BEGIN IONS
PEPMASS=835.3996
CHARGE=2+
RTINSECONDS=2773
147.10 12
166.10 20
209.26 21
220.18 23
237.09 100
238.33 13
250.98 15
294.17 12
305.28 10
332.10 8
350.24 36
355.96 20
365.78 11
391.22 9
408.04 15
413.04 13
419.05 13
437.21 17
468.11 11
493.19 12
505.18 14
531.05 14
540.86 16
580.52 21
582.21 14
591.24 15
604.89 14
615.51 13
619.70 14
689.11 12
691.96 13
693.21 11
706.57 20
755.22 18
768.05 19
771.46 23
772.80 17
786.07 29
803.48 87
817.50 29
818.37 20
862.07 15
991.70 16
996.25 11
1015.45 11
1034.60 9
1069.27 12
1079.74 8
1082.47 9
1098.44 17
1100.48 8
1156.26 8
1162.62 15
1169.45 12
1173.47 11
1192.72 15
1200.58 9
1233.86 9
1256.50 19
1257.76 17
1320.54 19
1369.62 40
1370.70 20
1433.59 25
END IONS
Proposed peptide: VHLSAM[+15.9949]TENTYLM[+15.9949]K - 99%
Mods: oxidation on M6 and oxidation on M13
Molecular formula: C71H116N18O24S2
Theoretical neutral mass: 1668.7851 Da
Matched intensity: 26%
Cleavages seen: 9 of 13
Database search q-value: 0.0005
Residues whose order the peaks leave open: T7-T10, Y11-L12
Peak identities: 237.09: b2, 350.24: b3, 786.07: y13(2+), 1433.59: y12, 1320.54: y11, 437.21: b4, 1162.62: y9, 294.17: y2, 147.10: y1, 1015.45: y8, 1082.47: b10-H2O, 332.10: b3-H2O, 1100.48: b10

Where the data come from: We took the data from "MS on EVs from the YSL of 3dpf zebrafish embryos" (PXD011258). organism=Danio rerio. Conditions of this sample: material: extracellular vesicles. For digestion, trypsin was used. The instrument was LTQ Orbitrap, and the fragmentation method was HCD. The fragment scans are low resolution (about ±0.5 m/z).